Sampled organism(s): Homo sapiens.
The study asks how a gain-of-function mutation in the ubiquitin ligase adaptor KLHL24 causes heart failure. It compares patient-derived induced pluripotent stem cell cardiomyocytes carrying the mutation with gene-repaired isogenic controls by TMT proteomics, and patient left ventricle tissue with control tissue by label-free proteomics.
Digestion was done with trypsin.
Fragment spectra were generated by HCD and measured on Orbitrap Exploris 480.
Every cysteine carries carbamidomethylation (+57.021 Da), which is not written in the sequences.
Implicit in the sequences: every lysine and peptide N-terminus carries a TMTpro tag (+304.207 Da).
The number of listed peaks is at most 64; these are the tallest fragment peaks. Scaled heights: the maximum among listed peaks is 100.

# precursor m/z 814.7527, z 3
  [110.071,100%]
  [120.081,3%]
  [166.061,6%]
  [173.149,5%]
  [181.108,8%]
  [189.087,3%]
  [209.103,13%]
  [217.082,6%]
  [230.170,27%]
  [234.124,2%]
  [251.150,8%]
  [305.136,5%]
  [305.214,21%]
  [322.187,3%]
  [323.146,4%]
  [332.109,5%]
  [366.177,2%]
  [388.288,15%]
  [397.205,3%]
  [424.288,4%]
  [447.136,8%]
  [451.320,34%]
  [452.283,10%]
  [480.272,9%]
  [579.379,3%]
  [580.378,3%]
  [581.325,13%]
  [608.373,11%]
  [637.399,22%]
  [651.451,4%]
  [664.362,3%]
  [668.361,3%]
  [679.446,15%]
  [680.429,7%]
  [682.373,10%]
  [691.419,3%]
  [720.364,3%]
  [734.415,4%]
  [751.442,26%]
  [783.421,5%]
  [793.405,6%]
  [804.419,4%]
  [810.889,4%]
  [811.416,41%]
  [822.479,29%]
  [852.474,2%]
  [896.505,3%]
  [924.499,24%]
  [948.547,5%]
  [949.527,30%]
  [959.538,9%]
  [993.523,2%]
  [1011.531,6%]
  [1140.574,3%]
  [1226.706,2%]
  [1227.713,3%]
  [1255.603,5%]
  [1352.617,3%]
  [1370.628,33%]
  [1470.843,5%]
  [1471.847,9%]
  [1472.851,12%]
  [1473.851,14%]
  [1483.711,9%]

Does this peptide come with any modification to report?
None.

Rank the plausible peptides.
{"FETEISEDDIHANWK": "almost certain, 99%"}

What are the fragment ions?
110.071 [immonium H], 120.081 [immonium F], 181.108 [int. HA-CO], 189.087 [int. SE-CO], 209.103 [int. HA], 217.082 [int. SE], 251.150 [int. IH], 305.214 [tag ion], 322.187 [int. IHA], 323.146 [int. HAN], 332.109 [int. SED], 366.177 [int. DIH], 424.288 [a1], 447.136 [int. SEDD], 451.320 [y1], 452.283 [b1], 480.272 [y5^2], 581.325 [b2], 637.399 [y2], 664.362 [b3-H2O], 682.373 [b3], 734.415 [y3-NH3], 751.442 [y3], 783.421 [a4], 793.405 [b4-H2O], 810.889 [b11^2], 811.416 [b4], 822.479 [y4], 896.505 [a5], 924.499 [b5], 959.538 [y5], 993.523 [b6-H2O], 1011.531 [b6], 1140.574 [b7], 1255.603 [b8], 1352.617 [b9-H2O], 1370.628 [b9], 1483.711 [b10]

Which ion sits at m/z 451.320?
At m/z 451.320: y1, corresponding to the last residue (K), charge 1+.

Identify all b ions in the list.
b1, b2, b3, b4, b5, b6, b7, b8, b9, b10 and b11.

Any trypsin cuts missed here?
No, none.

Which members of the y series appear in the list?
y1, y2, y3, y4 and y5.